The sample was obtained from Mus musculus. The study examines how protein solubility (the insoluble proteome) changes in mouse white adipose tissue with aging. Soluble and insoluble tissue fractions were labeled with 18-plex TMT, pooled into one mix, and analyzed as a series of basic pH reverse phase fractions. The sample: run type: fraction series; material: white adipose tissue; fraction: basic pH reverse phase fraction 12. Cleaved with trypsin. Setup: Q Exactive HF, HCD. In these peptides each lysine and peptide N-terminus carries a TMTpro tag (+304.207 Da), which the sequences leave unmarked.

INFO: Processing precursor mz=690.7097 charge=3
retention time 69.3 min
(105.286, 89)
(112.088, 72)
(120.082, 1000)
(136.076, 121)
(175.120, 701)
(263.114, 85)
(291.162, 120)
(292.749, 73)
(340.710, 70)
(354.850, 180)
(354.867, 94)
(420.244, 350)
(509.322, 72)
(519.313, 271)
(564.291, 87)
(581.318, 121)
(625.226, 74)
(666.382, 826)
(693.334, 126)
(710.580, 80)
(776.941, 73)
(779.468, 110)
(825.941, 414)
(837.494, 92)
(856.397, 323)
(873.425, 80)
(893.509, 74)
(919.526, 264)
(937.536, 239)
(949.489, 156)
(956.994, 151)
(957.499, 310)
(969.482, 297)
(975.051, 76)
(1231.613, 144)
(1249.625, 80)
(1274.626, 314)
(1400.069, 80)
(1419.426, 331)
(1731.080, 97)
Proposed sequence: DVFLGTFLYEYSRR (secure, 99%)
PTMs: only the fixed ones | Elemental formula: C91[13C]7H145N21[15N]2O26 | Calculated monoisotopic mass: 2069.0907 Da | Precursor error: +8.0 ppm | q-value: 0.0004 | From protein: Albumin (Alb, P07724) | Organism: Mus musculus | Residues the ladder does not order: G5-T6, F7-L8, Y9-E10, Y11-R13
Marked peaks: 120.08 -> immonium F; 666.38 -> b3; 175.12 -> y1; 825.94 -> y13++; 420.24 -> b1; 856.40 -> y6-NH3; 1274.63 -> y10-NH3; 969.48 -> y7-NH3; 519.31 -> b2; 919.53 -> b6-H2O; 937.54 -> b6; 693.33 -> y5-NH3; 581.32 -> y4; 136.08 -> immonium Y; 291.16 -> y4++; 779.47 -> b4; 564.29 -> y4-NH3; 873.43 -> y6; 112.09 -> immonium R-NH3